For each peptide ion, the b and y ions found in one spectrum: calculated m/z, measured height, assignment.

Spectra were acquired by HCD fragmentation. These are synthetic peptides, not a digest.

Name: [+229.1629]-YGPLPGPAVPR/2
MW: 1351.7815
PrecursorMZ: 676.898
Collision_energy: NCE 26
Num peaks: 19
175.119 12 y1
272.172 36 y2
347.206 3 y7++
371.240 4 y3
393.234 82 b1
450.255 48 b2
539.330 6 y5
547.308 2 b3
596.352 5 y6
660.392 97 b4
693.404 73 y7
757.445 2 b5
806.488 5 y8
814.466 19 b6
903.541 48 y9
960.562 100 y10
982.556 22 b8
1081.624 59 b9
1178.677 6 b10

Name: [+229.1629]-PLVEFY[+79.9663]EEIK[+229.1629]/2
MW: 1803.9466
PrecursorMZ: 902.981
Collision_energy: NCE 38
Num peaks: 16
327.223 8 b1
376.276 100 y1
440.307 89 b2
489.360 37 y2
539.375 74 b3
618.402 24 y3
668.418 58 b4
747.445 18 y4
815.486 18 b5
990.475 10 y5
1058.516 10 b6
1137.543 16 y6
1187.559 14 b7
1316.601 25 b8
1365.654 9 y8
1429.685 11 b9

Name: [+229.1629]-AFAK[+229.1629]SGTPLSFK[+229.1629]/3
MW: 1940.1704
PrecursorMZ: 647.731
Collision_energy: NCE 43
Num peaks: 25
301.207 100 b1
376.276 94 y1
438.789 18 b4++
448.276 66 b2
482.305 17 b5++
510.816 42 b6++
519.313 43 b3
523.344 47 y2
561.340 52 b7++
609.866 4 b8++
610.376 88 y3
666.408 17 b9++
709.924 9 b10++
711.940 6 y9++
723.460 24 y4
747.458 6 y10++
783.458 2 b11++
820.513 73 y5
820.992 7 y11++
876.571 9 b4
921.561 9 y6
978.582 8 y7
1020.624 8 b6
1065.614 13 y8
1121.672 7 b7

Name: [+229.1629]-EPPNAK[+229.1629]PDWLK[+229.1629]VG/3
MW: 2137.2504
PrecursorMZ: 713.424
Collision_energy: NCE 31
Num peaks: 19
359.213 78 b1
456.266 6 b2
522.308 2 y7++
532.366 8 y3
548.332 61 b6++
645.450 6 y4
654.372 100 b8++
667.361 3 b4
700.937 6 y8++
736.456 4 y9++
738.398 3 b5
747.411 5 b9++
793.477 3 y10++
803.953 7 b10++
831.529 45 y5
842.003 10 y11++
890.530 94 y12++
946.556 4 y6
1043.609 25 y7

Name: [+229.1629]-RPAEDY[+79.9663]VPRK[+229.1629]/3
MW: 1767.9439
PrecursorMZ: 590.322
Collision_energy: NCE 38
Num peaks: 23
266.692 1 y2++
277.684 2 b3++
315.218 19 y3++
342.206 3 b4++
364.753 6 y4++
376.276 26 y1
386.271 55 b1
399.719 22 b5++
486.267 100 y5++
521.234 12 b6++
543.781 19 y6++
554.361 2 b3
570.768 10 b7++
608.302 3 y7++
629.430 4 y3
683.404 6 b4
692.347 81 y9++
697.345 8 b9++
728.498 1 y4
798.431 44 b5
971.528 2 y5
1140.529 2 b7
1383.687 2 y9

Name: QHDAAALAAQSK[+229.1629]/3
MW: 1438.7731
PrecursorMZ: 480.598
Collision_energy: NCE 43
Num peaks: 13
232.158 4 y2++
266.125 6 b2
376.276 87 y1
381.152 9 b3
452.189 6 b4
463.308 100 y2
523.226 14 b5
591.366 23 y3
594.263 51 b6
662.403 9 y4
707.347 20 b7
733.441 4 y5
778.384 5 b8

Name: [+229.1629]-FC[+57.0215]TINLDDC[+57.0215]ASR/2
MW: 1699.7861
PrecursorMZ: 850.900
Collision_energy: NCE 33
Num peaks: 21
175.119 28 y1
262.151 5 y2
333.188 7 y3
377.239 37 b1
493.219 100 y4
537.269 19 b2
608.246 69 y5
638.317 24 b3
723.273 7 y6
751.401 23 b4
836.357 7 y7
865.444 21 b5
950.400 11 y8
978.528 7 b6
1063.484 6 y9
1093.555 20 b7
1164.531 7 y10
1208.582 20 b8
1324.562 11 y11
1368.613 2 b9
1526.682 2 b11

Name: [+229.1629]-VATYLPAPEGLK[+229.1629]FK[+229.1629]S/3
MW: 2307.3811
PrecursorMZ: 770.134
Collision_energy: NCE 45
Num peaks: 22
329.239 68 b1
400.276 64 b2
463.308 14 y2
484.321 8 y4++
501.323 100 b3
540.863 1 y5++
569.373 9 y6++
610.376 17 y3
633.895 2 y7++
664.387 75 b4
682.421 15 y8++
717.940 2 y9++
766.466 4 y10++
777.471 34 b5
874.524 3 b6
945.561 5 b7
967.634 5 y4
1080.718 1 y5
1137.740 4 y6
1266.782 1 y7
1363.835 5 y8
1531.925 2 y10

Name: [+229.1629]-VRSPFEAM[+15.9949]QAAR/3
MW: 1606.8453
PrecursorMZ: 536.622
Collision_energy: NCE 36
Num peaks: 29
175.119 100 y1
243.174 43 b2++
246.156 11 y2
286.690 26 b3++
296.647 1 y5++
317.193 23 y3
329.239 8 b1
332.166 2 y6++
335.216 2 b4++
408.750 10 b5++
445.252 34 y4
473.271 60 b6++
485.340 3 b2
508.790 37 b7++
518.748 2 y9++
582.308 23 b8++
592.287 9 y5
646.337 23 b9++
663.324 14 y6
681.856 15 b10++
717.374 10 b11++
792.367 8 y7
816.493 4 b5
939.435 3 y8
945.536 7 b6
1016.573 5 b7
1036.488 4 y9
1123.520 1 y10
1163.608 1 b8

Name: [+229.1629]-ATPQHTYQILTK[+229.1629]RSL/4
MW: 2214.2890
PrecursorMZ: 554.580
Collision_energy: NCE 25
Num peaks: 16
110.071 22 immonium H
382.716 58 b5++
402.255 17 b2
417.274 5 y5++
433.240 56 b6++
473.816 8 y6++
514.772 9 b7++
530.317 36 y11+++
578.801 8 b8++
594.387 35 y8++
605.354 4 y13+++
627.366 49 b4
635.343 8 b9++
675.919 81 y9++
726.443 100 y10++
794.972 32 y11++

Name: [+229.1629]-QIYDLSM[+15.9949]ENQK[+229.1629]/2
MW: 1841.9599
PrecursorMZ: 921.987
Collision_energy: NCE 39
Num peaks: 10
358.229 100 b1
376.276 30 y1
471.313 43 b2
504.334 13 y2
618.377 19 y3
634.376 15 b3
747.420 10 y4
749.403 70 b4
862.487 13 b5
949.519 11 b6

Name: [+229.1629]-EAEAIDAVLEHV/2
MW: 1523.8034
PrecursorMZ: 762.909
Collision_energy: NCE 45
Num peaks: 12
255.145 54 y2
359.213 28 b1
384.188 4 y3
430.250 18 b2
497.272 2 y4
559.292 61 b3
630.330 81 b4
743.414 18 b5
858.441 100 b6
929.478 48 b7
1028.546 11 b8
1141.630 2 b9

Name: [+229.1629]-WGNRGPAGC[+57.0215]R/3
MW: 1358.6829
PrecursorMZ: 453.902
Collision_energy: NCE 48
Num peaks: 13
175.119 100 y1
280.634 3 y5++
372.211 9 b4++
392.171 13 y3
400.722 10 b5++
416.250 17 b1
463.208 26 y4
472.728 4 y9++
473.271 17 b2
513.278 4 b8++
560.261 15 y5
587.314 14 b3
617.282 21 y6

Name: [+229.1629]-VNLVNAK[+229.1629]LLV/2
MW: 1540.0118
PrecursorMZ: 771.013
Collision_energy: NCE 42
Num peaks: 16
231.170 14 y2
329.239 68 b1
443.282 100 b2
556.366 73 b3
599.390 79 b7++
655.434 54 b4
655.932 29 b8++
701.512 16 y4
712.474 10 b9++
769.477 42 b5
772.549 14 y5
840.514 26 b6
886.592 22 y6
985.661 10 y7
1098.745 4 y8
1212.788 10 y9